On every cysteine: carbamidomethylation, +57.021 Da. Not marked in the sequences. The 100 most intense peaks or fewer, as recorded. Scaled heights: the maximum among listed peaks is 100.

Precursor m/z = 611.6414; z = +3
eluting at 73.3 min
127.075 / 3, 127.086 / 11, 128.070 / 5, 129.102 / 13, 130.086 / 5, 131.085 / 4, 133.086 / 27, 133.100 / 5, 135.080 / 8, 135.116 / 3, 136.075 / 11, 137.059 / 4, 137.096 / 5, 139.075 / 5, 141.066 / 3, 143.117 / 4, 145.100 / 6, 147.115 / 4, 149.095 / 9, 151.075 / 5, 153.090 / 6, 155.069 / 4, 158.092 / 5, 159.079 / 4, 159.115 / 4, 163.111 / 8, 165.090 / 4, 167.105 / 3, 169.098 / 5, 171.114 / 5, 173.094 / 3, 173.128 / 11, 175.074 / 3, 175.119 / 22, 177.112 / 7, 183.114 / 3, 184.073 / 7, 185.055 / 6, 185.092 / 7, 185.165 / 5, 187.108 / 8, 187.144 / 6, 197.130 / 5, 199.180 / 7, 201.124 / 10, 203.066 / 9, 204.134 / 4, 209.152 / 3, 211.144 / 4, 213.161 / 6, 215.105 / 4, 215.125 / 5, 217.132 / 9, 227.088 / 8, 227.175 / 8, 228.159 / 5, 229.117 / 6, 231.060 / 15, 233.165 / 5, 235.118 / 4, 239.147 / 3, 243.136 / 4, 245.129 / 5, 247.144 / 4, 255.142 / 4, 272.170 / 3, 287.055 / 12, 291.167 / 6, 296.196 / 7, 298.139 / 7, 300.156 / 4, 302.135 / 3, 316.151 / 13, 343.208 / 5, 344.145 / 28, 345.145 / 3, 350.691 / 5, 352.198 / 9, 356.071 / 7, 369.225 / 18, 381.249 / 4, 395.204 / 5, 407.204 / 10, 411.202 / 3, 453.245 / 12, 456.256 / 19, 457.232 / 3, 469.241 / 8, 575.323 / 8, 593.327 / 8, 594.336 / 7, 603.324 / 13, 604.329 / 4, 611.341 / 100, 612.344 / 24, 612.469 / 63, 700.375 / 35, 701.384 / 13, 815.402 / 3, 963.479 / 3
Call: DDLLLSDVFDPFSPPR (99%)
Chemical formula: C84H125N19O27; Precursor error: +1.7 ppm; Share of listed intensity explained: 25%; Bond coverage: 10 of 15; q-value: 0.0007; Measured neutral mass: 1831.902 Da
Peak annotations:
* 158.092 = y1-NH3
* 175.119 = y1
* 203.066 = a2
* 231.060 = b2
* 255.142 = y2-NH3
* 272.170 = y2
* 302.135 = SDV internal
* 316.151 = a3
* 344.145 = b3
* 350.691 = y6(2+)
* 352.198 = y3-NH3
* 369.225 = y3
* 456.256 = y4
* 457.232 = b4
* 603.324 = y5
* 604.329 = y5 13C
* 700.375 = y6
* 701.384 = y6 13C
* 815.402 = y7

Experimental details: Peptides were generated by digestion with trypsin. The data were collected using HCD fragmentation.